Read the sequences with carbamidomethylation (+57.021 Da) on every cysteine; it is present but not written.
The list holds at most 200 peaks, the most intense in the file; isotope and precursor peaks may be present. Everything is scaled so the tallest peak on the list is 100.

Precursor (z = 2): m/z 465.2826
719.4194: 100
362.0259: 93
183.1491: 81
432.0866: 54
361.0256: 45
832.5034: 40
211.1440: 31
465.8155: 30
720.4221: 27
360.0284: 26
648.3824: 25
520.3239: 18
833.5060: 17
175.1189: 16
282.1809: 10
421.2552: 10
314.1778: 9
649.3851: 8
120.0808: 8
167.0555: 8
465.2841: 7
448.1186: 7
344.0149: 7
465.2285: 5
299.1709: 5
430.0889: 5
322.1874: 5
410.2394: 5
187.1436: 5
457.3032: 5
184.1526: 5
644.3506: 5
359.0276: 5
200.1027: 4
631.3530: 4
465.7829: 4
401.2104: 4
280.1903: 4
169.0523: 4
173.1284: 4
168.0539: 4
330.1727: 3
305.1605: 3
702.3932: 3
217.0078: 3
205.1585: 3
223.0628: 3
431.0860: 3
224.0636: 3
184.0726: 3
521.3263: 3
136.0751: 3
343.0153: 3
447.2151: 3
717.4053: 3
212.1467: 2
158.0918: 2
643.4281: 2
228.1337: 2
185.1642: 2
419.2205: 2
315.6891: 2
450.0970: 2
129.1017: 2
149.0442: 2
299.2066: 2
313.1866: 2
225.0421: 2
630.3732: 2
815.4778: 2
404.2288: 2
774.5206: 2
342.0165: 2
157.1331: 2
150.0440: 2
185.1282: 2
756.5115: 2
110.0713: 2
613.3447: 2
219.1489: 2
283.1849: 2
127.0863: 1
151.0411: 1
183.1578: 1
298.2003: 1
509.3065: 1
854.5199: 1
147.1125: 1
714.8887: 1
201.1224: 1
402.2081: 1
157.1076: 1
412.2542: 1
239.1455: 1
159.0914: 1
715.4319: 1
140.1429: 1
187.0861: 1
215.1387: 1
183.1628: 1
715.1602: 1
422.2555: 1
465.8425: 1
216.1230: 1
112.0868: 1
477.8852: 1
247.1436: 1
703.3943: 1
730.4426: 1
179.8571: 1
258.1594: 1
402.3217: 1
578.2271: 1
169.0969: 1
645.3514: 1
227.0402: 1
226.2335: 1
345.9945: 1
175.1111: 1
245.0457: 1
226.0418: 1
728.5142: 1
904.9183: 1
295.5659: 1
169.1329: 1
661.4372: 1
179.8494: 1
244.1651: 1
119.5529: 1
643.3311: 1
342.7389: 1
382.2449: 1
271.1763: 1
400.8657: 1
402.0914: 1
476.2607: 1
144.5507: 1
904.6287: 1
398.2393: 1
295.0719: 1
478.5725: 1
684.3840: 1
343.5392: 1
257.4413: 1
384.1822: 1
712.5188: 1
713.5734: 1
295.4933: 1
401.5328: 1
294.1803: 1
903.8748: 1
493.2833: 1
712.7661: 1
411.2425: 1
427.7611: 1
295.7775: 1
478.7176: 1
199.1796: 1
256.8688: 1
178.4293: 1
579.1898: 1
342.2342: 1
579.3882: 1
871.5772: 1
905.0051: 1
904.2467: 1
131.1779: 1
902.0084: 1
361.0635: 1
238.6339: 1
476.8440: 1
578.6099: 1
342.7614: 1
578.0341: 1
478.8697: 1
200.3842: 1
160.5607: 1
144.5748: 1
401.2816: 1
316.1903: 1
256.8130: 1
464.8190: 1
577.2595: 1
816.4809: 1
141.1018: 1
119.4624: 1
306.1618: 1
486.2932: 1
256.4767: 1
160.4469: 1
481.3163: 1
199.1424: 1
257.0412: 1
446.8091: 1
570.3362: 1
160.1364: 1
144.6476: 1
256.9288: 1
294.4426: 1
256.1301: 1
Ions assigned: y_1 +R 175.1189; y_2 +F 322.1874; y_3 +V 421.2552; y_4 +V 520.3239; y_5 +Q 648.3824; y_6 +A 719.4194; y_7 +L 832.5034; b_2 +PL 211.1440; b_3 +A 282.1809; b_4 +Q 410.2394; b_5 +V 509.3065; y_1-H2O 157.1076; y_1-NH3 158.0918; y_2-NH3 305.1605; y_3-NH3 404.2288; y_5-NH3 631.3530; y_6-NH3 702.3932; y_7-NH3 815.4778; a_2 183.1491; a_4 382.2449; a_5 481.3163; precursor 2+ 465.2841; internal-LA-CO 157.1331; internal-LA 185.1282; internal-VV 199.1424; internal-AQ 200.1027; internal-VF-CO 219.1489; internal-QV 228.1337; internal-VF 247.1436; internal-AQV 299.1709; internal-LAQ 313.1866; internal-AQVV 398.2393; internal-LAQV 412.2542; immonium R-NH3 112.0868; immonium F 120.0808; b_2 M+1 212.1467; b_3 M+1 283.1849; y_2-NH3 M+1 306.1618; b_4 M+1 411.2425; y_3 M+1 422.2555; precursor 2+ M+1 465.7829; y_4 M+1 521.3263; y_5 M+1 649.3851; y_6-NH3 M+1 703.3943; y_6 M+1 720.4221; y_7-NH3 M+1 816.4809; y_7 M+1 833.5060
Peptide call: PLAQVVFR
Probability correct: 99%
PTMs: none
Monoisotopic mass: 928.5494 Da
Error: +1.3 ppm
Matched intensity: 49%
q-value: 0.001
Protein: 60s ribosomal protein l2 l8 (A0A0F7SJP3)
Residues: 56-63
Species: Phaffia rhodozyma
Stretches of unproven order: none

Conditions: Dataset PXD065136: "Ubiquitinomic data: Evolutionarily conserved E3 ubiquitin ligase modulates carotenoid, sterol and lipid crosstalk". The specimen is from Phaffia rhodozyma. Sample conditions: strain: CBS 6938; genotype: wild type; material: cells; time: 12 h culture; extract: K-ε-GG ubiquitin remnant peptide enrichment. Protease used: trypsin. Mass spectrometer: Q Exactive HF-X. Fragmentation method: HCD.